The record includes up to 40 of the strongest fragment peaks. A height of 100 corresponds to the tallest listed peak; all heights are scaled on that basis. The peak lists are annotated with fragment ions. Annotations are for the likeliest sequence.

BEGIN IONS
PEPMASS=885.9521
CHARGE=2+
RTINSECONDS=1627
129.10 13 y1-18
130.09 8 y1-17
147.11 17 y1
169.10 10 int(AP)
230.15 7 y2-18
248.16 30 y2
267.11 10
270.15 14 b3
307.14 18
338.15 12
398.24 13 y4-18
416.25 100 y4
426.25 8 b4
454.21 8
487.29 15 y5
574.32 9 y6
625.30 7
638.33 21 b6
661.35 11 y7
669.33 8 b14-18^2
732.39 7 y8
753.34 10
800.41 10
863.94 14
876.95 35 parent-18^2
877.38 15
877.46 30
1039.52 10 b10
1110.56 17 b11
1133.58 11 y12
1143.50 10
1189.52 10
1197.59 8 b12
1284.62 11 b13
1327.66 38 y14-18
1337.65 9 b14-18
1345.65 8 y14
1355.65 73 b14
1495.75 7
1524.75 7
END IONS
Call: ATPRPDSNSLASSAPATK
Match confidence: 0.99
Also possible: -
Chemical formula: C73H123N23O28
Calculated mass: 1769.8908 Da
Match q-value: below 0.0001
From protein: Treacle protein (Tcof1, O08784)
Position in protein: 1065-1082

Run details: Derived from Mus musculus. Conditions of this sample: strain: Min6; material: pancreatic beta cell line cells; treatment: anti-Flag pull-down; extract: Flag immunoprecipitation eluate. Protein cleavage by trypsin. Data were collected with HCD fragmentation on Orbitrap Fusion Lumos.